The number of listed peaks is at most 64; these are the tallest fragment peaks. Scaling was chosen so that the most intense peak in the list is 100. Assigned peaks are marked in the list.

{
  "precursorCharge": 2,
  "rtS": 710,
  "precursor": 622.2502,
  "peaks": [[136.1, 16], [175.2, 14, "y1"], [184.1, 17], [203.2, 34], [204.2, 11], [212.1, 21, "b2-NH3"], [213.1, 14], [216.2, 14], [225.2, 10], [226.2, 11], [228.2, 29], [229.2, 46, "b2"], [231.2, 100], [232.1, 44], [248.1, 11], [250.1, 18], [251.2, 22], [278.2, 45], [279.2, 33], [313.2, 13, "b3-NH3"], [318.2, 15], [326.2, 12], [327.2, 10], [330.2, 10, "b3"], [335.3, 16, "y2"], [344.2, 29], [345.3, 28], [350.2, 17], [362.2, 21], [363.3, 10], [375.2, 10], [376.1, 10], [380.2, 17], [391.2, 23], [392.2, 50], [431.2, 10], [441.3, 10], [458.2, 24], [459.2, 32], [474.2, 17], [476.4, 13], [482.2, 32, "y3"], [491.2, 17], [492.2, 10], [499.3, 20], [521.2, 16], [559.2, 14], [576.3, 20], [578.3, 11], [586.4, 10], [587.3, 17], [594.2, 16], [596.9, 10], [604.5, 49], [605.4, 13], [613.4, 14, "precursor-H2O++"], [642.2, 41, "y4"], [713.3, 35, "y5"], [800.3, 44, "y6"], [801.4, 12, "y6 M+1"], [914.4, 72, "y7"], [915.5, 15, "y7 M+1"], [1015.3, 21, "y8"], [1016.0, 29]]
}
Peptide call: NNTNSAC[Carbamidomethyl]FC[Carbamidomethyl]R 0.99
Modified residues: carbamidomethylation on C7 and carbamidomethylation on C9 | Elemental formula: C47H74N18O18S2 | Precursor error: -0.9 ppm | Matched intensity: 28% | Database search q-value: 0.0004 | From protein: DNA cross-link repair 1A protein (DCLRE1A, Q6PJP8) | Protein positions: 498-507 | Taxon: Homo sapiens | Residues the ladder does not order: none

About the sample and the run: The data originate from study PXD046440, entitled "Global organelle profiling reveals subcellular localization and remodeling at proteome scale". Organisms in this study: Homo sapiens and Human coronavirus OC43. Sample conditions: strain: HEK293; material: cells. Enzyme: trypsin. Run on Orbitrap Fusion Lumos, fragmented with HCD. Fragment masses are of low resolution, good to about 0.5 m/z.